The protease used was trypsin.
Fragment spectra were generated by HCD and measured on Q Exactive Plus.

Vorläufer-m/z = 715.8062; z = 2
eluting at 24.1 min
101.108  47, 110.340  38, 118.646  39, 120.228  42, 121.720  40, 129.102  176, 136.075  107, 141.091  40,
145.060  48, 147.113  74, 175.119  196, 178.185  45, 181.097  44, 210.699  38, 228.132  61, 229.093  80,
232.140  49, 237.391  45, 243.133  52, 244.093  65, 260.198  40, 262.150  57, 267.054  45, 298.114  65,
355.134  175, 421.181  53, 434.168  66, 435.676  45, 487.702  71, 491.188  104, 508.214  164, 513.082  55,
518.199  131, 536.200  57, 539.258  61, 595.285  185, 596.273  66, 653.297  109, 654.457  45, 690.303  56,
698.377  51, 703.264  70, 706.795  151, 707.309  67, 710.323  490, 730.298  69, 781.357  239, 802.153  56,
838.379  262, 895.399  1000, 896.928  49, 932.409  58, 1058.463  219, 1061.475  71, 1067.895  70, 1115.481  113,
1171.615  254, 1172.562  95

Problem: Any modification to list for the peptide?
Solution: No, nothing to report.

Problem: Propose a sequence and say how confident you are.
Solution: SGGGGGYGGAGGGGGYSR
Posterior probability: 99%
Next best: nothing close

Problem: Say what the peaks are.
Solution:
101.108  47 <n/a>, 110.340  38 <n/a>, 118.646  39 <n/a>, 120.228  42 <n/a>, 121.720  40 <n/a>, 129.102  176 <n/a>, 136.075  107 <imm Y>, 141.091  40 <n/a>,
145.060  48 <b2>, 147.113  74 <n/a>, 175.119  196 <y1>, 178.185  45 <n/a>, 181.097  44 <n/a>, 210.699  38 <n/a>, 228.132  61 <n/a>, 229.093  80 <int GGGG>,
232.140  49 <n/a>, 237.391  45 <n/a>, 243.133  52 <n/a>, 244.093  65 <n/a>, 260.198  40 <n/a>, 262.150  57 <y2>, 267.054  45 <n/a>, 298.114  65 <b5-H2O>,
355.134  175 <b6-H2O>, 421.181  53 <n/a>, 434.168  66 <n/a>, 435.676  45 <n/a>, 487.702  71 <n/a>, 491.188  104 <n/a>, 508.214  164 <n/a>, 513.082  55 <n/a>,
518.199  131 <b7-H2O>, 536.200  57 <n/a>, 539.258  61 <y5>, 595.285  185 <n/a>, 596.273  66 <y6>, 653.297  109 <y7>, 654.457  45 <n/a>, 690.303  56 <n/a>,
698.377  51 <n/a>, 703.264  70 <n/a>, 706.795  151 <p-H2O²⁺>, 707.309  67 <n/a>, 710.323  490 <y8>, 730.298  69 <n/a>, 781.357  239 <y9>, 802.153  56 <n/a>,
838.379  262 <y10>, 895.399  1000 <y11>, 896.928  49 <n/a>, 932.409  58 <n/a>, 1058.463  219 <y12>, 1061.475  71 <n/a>, 1067.895  70 <n/a>, 1115.481  113 <y13>,
1171.615  254 <n/a>, 1172.562  95 <n/a>